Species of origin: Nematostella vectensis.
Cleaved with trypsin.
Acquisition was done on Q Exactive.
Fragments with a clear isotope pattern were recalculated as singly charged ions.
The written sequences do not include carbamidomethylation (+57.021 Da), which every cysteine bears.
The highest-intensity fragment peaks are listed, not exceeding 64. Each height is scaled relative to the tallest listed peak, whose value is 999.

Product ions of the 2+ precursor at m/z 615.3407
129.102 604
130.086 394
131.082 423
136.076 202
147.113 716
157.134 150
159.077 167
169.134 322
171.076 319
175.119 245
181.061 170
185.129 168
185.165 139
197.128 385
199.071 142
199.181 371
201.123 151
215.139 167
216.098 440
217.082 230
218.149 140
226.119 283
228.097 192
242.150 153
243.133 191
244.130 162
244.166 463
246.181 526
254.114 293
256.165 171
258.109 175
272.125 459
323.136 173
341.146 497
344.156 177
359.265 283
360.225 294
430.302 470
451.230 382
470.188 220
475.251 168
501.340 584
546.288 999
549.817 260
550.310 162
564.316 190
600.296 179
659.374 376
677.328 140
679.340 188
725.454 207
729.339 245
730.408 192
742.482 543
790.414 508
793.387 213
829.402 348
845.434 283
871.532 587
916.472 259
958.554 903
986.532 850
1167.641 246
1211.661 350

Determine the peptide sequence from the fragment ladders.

The neutral mass of the precursor (m/z 615.3407, 2+) is 1228.667 Da.

Beginning at water plus a proton (19.018), read the y ions from the C-terminus:
y1 147.113: +128.095 = K
y2 246.181: +99.068 = V
y3 359.265: +113.084 = L/I
y4 430.302: +71.037 = A
y5 501.340: +71.038 = A
y7 742.482: +241.142 = a gap that may be L/I + Q (this step gives no order)
y8 871.532: +129.050 = E
y9 958.554: +87.022 = S
From the final y ion to the whole peptide (MH+): 271.12 = a gap that may be D + R (this step gives no order)

b series (read from the N-terminus; start 1.007, a proton):
b ion 171.076: +170.069 = an unresolved gap
b ion 272.125: +101.049 = T
b ion 729.339: +457.214 = an unresolved gap

These singly charged ions give only part of the sequence: [170.069 Da]TSE[241.142 Da]AALVK. L is written for L/I.

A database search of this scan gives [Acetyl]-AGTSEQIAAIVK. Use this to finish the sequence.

[Acetyl]-AG weighs 170.069, for the gap of 170.069.
QI weighs 241.143, for the gap of 241.142.
Calculated mass 1228.666 Da; observed 1228.667 Da.

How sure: confident
Interpreted peaks: y9 at 958.554; y1 at 147.113; y1-H2O at 129.102; y8 at 871.532; y5 at 501.340; y7 at 742.482; y2 at 246.181; b4-H2O at 341.146; y4 at 430.302; b3 at 272.125; y1-NH3 at 130.086; b2 at 171.076; b3-H2O at 254.114; y3 at 359.265; y11-H2O^2 at 549.817; b7 at 729.339; b5-H2O at 470.188; y7-NH3 at 725.454; int(IAA) at 256.165; a3 at 244.130